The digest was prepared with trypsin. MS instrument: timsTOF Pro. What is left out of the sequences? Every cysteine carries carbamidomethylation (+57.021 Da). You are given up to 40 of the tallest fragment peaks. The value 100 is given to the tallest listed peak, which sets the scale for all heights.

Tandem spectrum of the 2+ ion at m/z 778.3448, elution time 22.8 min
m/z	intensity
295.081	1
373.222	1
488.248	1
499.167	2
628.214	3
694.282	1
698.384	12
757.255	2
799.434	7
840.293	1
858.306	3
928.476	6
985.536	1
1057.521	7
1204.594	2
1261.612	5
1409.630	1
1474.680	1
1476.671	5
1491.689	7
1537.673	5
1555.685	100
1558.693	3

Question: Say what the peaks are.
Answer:
* 1555.69 = parent+
* 698.38 = y6+
* 799.43 = y7+
* 1057.52 = y9+
* 928.48 = y8+
* 1261.61 = y11+
* 628.21 = b5+
* 858.31 = b7+
* 499.17 = b4+
* 757.26 = b6+
* 1204.59 = y10+
* 295.08 = b2+
* 373.22 = y3+
* 840.29 = b7-H2O+
* 488.25 = y4+

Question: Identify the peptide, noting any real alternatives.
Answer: M(ox)M(ox)GFEETPLDTPR (0.99)

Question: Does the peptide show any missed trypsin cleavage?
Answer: No site was missed.

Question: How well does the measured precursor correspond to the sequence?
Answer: From the calculated m/z, 778.3420, an error of +3.6 ppm follows.

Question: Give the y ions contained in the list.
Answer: y3, y4, y6, y7, y8, y9, y10 and y11.